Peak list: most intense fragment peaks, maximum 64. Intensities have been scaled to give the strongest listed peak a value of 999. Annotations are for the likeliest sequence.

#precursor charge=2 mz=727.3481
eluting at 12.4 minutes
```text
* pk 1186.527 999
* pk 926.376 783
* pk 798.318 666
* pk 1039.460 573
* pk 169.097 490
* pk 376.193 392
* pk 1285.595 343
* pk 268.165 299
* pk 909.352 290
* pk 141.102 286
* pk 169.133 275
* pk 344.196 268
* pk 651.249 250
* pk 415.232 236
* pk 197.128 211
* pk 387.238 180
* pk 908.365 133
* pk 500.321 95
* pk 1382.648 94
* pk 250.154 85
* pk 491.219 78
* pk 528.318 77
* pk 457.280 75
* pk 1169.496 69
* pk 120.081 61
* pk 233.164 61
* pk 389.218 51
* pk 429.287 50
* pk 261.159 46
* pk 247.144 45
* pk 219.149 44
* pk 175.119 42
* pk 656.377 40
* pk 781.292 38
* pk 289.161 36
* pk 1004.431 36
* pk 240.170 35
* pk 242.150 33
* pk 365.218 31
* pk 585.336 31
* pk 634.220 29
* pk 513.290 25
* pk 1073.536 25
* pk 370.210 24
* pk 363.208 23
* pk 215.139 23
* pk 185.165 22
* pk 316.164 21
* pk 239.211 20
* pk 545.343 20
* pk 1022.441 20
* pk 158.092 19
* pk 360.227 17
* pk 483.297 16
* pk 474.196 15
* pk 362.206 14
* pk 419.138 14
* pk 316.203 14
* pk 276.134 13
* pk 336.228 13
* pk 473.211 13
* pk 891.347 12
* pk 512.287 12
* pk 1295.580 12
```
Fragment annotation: 175.12 y(1), 289.16 y(3), 376.19 y(4), 491.22 y(5), 651.25 y(6), 798.32 y(7), 926.38 y(8), 1039.46 y(9), 1186.53 y(10), 1285.60 y(11), 1382.65 y(12), 169.10 b(2), 268.17 b(3), 415.23 b(4), 528.32 b(5), 656.38 b(6), 158.09 y(1)-NH3, 473.21 y(5)-H2O, 474.20 y(5)-NH3, 634.22 y(6)-NH3, 781.29 y(7)-NH3, 908.37 y(8)-H2O, 909.35 y(8)-NH3, 1022.44 y(9)-NH3, 1169.50 y(10)-NH3, 250.15 b(3)-H2O, 141.10 a(2), 240.17 a(3), 387.24 a(4), 500.32 a(5), 169.13 internal PV-CO, 197.13 internal PV, 219.15 internal VF-CO, 233.16 internal FL-CO, 242.15 internal LQ, 247.14 internal VF, 261.16 internal FL, 276.13 internal QF, 344.20 internal PVF, 360.23 internal VFL, 389.22 internal FLQ, 457.28 internal PVFL, 585.34 internal PVFLQ, 120.08 imm(F)
Best match: APVFLQFC[+57.0215]DSGGR
How sure: 0.99
Mods: carbamidomethylation on C8; Molecular formula: C64H96N18O19S; Monoisotopic mass: 1452.6820 Da; Precursor mass error: -0.2 ppm; Intensity explained: 95%; Neutral mass: 1452.682 Da; Order not fixed by the main ion series: none

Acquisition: enzyme=trypsin. The measurements were made on Orbitrap Fusion Lumos.